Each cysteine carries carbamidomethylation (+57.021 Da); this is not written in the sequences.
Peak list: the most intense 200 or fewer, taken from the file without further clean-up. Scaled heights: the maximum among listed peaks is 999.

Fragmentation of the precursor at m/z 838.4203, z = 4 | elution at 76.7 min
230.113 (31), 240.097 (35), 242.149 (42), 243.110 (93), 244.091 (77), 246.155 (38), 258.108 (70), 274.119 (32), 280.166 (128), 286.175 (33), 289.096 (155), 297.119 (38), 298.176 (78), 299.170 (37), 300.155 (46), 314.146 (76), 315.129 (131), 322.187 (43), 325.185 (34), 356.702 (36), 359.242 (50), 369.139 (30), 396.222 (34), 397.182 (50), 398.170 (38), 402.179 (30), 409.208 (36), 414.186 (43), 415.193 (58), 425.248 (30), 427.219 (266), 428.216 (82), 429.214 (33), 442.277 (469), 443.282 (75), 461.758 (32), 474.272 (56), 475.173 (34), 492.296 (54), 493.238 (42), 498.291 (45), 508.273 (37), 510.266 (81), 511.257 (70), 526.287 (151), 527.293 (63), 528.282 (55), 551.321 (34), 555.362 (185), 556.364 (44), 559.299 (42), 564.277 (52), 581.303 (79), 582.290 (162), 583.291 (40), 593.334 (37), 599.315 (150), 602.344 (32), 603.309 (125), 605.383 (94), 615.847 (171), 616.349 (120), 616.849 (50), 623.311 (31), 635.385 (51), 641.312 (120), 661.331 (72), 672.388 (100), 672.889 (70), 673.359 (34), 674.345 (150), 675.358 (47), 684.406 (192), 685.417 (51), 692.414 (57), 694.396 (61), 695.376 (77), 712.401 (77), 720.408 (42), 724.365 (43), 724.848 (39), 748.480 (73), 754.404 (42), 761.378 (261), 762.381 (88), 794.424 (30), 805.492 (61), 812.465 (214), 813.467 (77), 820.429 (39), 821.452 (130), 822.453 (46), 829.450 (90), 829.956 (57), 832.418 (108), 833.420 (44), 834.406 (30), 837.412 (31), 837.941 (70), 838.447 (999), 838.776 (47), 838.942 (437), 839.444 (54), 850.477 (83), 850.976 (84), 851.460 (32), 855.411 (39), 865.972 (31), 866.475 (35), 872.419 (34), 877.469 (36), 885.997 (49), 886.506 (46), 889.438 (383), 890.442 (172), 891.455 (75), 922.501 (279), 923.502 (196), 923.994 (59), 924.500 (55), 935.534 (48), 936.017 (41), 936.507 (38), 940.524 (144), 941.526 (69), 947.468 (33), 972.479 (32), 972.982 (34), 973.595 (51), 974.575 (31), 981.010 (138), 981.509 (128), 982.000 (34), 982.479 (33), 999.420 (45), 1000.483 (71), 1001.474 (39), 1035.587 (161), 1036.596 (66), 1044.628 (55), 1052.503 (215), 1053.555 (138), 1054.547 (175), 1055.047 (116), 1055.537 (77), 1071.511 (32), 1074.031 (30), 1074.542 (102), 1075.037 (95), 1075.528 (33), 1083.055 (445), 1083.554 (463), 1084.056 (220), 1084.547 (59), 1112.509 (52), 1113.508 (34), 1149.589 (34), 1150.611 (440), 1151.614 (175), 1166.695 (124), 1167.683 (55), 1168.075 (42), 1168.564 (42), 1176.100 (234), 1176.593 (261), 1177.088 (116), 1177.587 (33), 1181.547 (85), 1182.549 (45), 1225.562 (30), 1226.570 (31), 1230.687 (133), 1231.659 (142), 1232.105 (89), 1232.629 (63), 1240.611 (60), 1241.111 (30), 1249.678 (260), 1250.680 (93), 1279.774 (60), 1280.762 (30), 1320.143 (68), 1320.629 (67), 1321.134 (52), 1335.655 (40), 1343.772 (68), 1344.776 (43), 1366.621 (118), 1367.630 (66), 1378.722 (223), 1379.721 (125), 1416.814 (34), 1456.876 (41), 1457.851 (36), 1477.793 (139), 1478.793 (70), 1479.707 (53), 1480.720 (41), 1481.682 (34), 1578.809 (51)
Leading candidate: NAGATLAICQWGFDDEANHLLLQQELPAVR
Match confidence: 99%
Monoisotopic mass: 3349.6514 Da
Precursor error: +0.2 ppm
Share of listed intensity explained: 34%
Stretches of unproven order: N1-G3, C9-Q10, D14-H19, P27-R30
Peak identities: 230.11 (int(GAT)); 243.11 (b3); 286.18 (int(ATL)); 297.12 (b4-NH3); 314.15 (b4); 315.13 (int(EAN)); 397.18 (b5-H2O); 398.17 (b5-NH3); 402.18 (int(ICQ)); 415.19 (b5); 425.25 (y4-NH3); 442.28 (y4); 443.28 (y4 iso1); 461.76 (y8-H2O++); 475.17 (int(CQW)); 510.27 (b6-H2O); 511.26 (b6-NH3); 528.28 (b6); 555.36 (y5); 556.36 (y5 iso1); 581.30 (b7-H2O); 582.29 (b7-NH3); 583.29 (b7-NH3 iso1); 599.32 (b7); 684.41 (y6); 694.40 (b8-H2O); 695.38 (b8-NH3); 712.40 (b8); 812.47 (y7); 813.47 (y7 iso1); 855.41 (b9-NH3); 940.52 (y8); 941.53 (y8 iso1); 981.01 (y17++); 981.51 (y17++ iso1); 982.48 (b10-H2O); 1000.48 (b10); 1035.59 (y9-H2O); 1036.60 (y9-H2O iso1); 1054.55 (y18++); 1055.05 (y18++ iso1); 1074.54 (y19-NH3++); 1075.04 (y19-NH3++ iso1); 1083.06 (y19++); 1083.55 (y19++ iso1); 1084.06 (y19++ iso2); 1166.70 (y10); 1176.10 (y20++); 1176.59 (y20++ iso1); 1177.09 (y20++ iso2); 1177.59 (y20++ iso3); 1226.57 (b12-NH3); 1279.77 (y11); 1320.14 (y22++)
Likely interfering peptide: ILGTHIIGPAAGELINEAVLGQEYGASAEDIAR [z=4] - 246.16 (y2); 359.24 (y3); 474.27 (y4); 603.31 (y5); 635.39 (b6); 674.35 (y6); 761.38 (y7); 805.49 (b8); 832.42 (y8); 889.44 (y9); 1044.63 (b11); 1052.50 (y10); 1181.55 (y11); 1230.69 (b13); 1343.77 (b14); 1366.62 (y13); 1479.71 (y14)

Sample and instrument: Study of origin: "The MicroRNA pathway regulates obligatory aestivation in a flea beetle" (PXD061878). Source species: Psylliodes chrysocephalus. Experimental condition: material: whole body, adult females (pool of 4). Proteins were digested with trypsin. The measurements used Q Exactive as the mass spectrometer and HCD for fragmentation.